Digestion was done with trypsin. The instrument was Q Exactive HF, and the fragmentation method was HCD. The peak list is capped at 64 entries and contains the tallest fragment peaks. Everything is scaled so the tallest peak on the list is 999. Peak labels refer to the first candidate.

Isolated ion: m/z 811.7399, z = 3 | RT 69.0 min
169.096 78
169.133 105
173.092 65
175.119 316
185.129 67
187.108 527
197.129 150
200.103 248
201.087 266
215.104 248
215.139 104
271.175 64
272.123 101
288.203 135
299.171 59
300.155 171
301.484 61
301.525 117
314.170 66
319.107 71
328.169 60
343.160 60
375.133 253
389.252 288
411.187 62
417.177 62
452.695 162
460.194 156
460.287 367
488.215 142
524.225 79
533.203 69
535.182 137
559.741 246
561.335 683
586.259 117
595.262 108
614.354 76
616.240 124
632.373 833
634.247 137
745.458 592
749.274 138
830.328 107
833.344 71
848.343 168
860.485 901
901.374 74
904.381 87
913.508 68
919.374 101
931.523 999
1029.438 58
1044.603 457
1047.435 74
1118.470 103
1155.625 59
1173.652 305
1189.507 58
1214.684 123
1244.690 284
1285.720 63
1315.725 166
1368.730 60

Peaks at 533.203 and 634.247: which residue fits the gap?
The observed gap, 101.044, agrees with the residue mass of threonine (T), 101.048.

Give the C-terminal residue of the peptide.
R = arginine.

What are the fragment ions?
y1 +R at 175.119, y2 +L at 288.203, y3 +T at 389.252, y4 +A at 460.287, y5 +T at 561.335, y6 +A at 632.373, y7 +L at 745.458, y8 +D at 860.485, y9 +A at 931.523, y10 +L at 1044.603, y11 +E at 1173.652, y12 +A at 1244.690, y13 +A at 1315.725, b2 +DV at 215.104, b3 +C[+57.0215] at 375.133, b5 +GT at 533.203, b6 +T at 634.247, b7 +D at 749.274, b8 +V at 848.343, b9 +A at 919.374, b10 +Q at 1047.435, b11 +A at 1118.470, b12 +A at 1189.507, y2-NH3 at 271.175, y6-H2O at 614.354, y9-H2O at 913.508, y11-H2O at 1155.625, y14-H2O at 1368.730, b6-H2O at 616.240, b8-H2O at 830.328, b9-H2O at 901.374, b10-H2O at 1029.438, a2 at 187.108, internal AT at 173.092, internal LA at 185.129, internal TL-H2O at 197.129, internal AQ at 200.103, internal AE at 201.087, internal TL at 215.139, internal AAE at 272.123, internal VAQ at 299.171, internal LAD at 300.155, internal AEL at 314.170, internal C[+57.0215]GT at 319.107, internal AAAE at 343.160

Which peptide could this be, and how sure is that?
- DVC[+57.0215]GTTDVAQAAAELADLATATLR [0.99]

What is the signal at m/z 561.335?
m/z 561.335 is labelled y5, which refers to the last 5 residues (TATLR), charge 1+.

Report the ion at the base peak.
m/z 931.523 is labelled y9, which refers to the last 9 residues (ADLATATLR), charge 1+.

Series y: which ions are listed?
y1, y2, y3, y4, y5, y6, y7, y8, y9, y10, y11, y12 and y13.